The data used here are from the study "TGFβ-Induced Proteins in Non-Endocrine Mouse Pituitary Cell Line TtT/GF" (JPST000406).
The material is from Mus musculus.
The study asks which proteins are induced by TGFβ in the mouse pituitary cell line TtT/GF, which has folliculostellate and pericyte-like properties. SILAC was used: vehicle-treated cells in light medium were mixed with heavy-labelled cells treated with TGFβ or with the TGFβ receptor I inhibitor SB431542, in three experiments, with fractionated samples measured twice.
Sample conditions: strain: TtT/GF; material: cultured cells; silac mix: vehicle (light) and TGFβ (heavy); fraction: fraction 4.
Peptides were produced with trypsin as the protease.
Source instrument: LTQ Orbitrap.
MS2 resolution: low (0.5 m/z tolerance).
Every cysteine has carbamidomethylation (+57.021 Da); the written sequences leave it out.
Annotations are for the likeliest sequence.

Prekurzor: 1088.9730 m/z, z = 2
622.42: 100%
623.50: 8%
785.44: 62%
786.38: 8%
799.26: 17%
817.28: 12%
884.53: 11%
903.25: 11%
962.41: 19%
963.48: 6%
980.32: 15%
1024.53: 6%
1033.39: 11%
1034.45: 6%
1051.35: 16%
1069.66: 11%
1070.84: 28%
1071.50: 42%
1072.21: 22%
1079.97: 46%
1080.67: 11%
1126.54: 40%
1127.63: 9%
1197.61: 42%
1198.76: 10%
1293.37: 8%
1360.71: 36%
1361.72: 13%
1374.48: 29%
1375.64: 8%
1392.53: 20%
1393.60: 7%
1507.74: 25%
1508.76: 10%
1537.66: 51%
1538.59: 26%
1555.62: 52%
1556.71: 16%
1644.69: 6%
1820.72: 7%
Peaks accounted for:
y6 622.42
y7 785.44
y8 884.53
y10 1069.66
y11 1126.54
y12 1197.61
y13 1360.71
y14 1507.74
y15 1644.69
y16^2 903.25
y18^2 1024.53
b6 817.28
b7 980.32
b8 1051.35
b11 1293.37
b12 1392.53
b13 1555.62
b6-H2O 799.26
b7-H2O 962.41
b8-H2O 1033.39
b12-H2O 1374.48
b13-H2O 1537.66
b16-H2O 1820.72
prec-H2O^2 1079.97
y6 M+1 623.50
y7 M+1 786.38
b7-H2O M+1 963.48
y11 M+1 1127.63
y12 M+1 1198.76
y13 M+1 1361.72
b12-H2O M+1 1375.64
b12 M+1 1393.60
y14 M+1 1508.76
b13 M+1 1556.71
Top candidate: ENECHFYAGGQVYPGEASR[Label:13C(6)]
Confidence in the match: almost certain
Modified residues: a heavy SILAC label on R19; Calculated mass: 2175.9375 Da; Precursor error: -2.8 ppm; Cleavages seen: 11 of 18; Organism: Mus musculus; Measured neutral mass: 2175.931 Da; Residues whose order the peaks leave open: N2-E3, G10-Q11, P14-R19